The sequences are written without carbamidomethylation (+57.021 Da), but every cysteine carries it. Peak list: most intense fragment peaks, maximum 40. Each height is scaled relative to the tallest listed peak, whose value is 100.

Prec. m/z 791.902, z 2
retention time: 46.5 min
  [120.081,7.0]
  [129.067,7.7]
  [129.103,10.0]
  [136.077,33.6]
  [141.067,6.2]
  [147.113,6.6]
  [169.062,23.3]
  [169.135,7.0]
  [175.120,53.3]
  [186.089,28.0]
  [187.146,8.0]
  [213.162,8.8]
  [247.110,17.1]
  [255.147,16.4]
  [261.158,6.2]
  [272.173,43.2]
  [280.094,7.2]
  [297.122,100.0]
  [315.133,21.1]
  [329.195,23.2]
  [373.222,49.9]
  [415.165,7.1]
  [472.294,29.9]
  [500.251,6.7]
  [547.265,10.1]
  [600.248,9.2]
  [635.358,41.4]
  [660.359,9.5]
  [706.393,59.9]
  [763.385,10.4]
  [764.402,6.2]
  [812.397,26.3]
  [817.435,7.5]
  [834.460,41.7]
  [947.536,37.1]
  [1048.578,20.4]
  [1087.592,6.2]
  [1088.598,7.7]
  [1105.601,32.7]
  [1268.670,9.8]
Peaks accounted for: imm(Y) at 136.077; b2-H2O at 169.062; y1 at 175.120; internal-GQ at 186.089; y2-NH3 at 255.147; y2 at 272.173; b3-H2O at 297.122; b3 at 315.133; y3 at 373.222; y4 at 472.294; y5 at 635.358; y6 at 706.393; y7-NH3 at 817.435; y7 at 834.460; y8 at 947.536; y9 at 1048.578; y10-H2O at 1087.592; y10-H2O isotope at 1088.598; y10 at 1105.601; y11 at 1268.670
Candidates, best first:
- EGQYGTLQAYVTPR, almost certain
Modifications: none | Calculated monoisotopic mass: 1581.7787 Da | Matched intensity: 77% | Protein's organism: Homo sapiens | Neutral mass: 1581.789 Da

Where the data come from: Derived from Homo sapiens. Peptides were fragmented with HCD.